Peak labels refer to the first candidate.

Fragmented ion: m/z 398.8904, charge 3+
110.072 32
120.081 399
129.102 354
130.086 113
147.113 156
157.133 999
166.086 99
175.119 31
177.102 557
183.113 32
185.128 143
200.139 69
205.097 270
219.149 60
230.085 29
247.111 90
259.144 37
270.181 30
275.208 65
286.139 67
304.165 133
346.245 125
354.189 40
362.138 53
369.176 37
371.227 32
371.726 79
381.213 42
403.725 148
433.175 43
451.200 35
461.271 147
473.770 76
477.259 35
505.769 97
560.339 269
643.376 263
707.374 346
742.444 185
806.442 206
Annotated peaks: y1 at 147.11, y2 at 275.21, y3 at 346.25, y4 at 461.27, y5 at 560.34, y6 at 707.37, y6++ at 354.19, y7 at 806.44, y7++ at 403.73, y8++ at 477.26, y9++ at 505.77, b2 at 185.13, y1-H2O at 129.10, y1-NH3 at 130.09, y6-CH4SO at 643.38, y7-CH4SO at 742.44, y7-CH4SO++ at 371.73, y9-CH4SO++ at 473.77, a2 at 157.13, int(GF-CO) at 177.10, int(AK) at 200.14, int(GF) at 205.10, int(VM[Oxidation]) at 247.11, int(VDA) at 286.14, int(GFV) at 304.17, int(M[Oxidation]VD) at 362.14, int(M[Oxidation]VDA) at 433.18, int(GFVM[Oxidation]) at 451.20, F immonium at 120.08
Likeliest peptide: AIGFVM[Oxidation]VDAKK - 99%
Modifications: oxidation on M6
Theoretical neutral mass: 1193.6478 Da
Precursor error: +1.3 ppm
Matched intensity: 92%
Protein match: Calsequestrin-2 (CASQ2, O14958)
Location: 88-98
Residues the ladder does not order: A1-I2

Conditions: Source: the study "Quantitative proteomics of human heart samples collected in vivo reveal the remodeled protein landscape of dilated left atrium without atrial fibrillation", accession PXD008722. The sample comes from Homo sapiens. Sample details: material: right atrium biopsy; clinical group: mitral valve regurgitation; fraction: 5. Digested with trypsin. Spectra were recorded on Q Exactive using HCD fragmentation.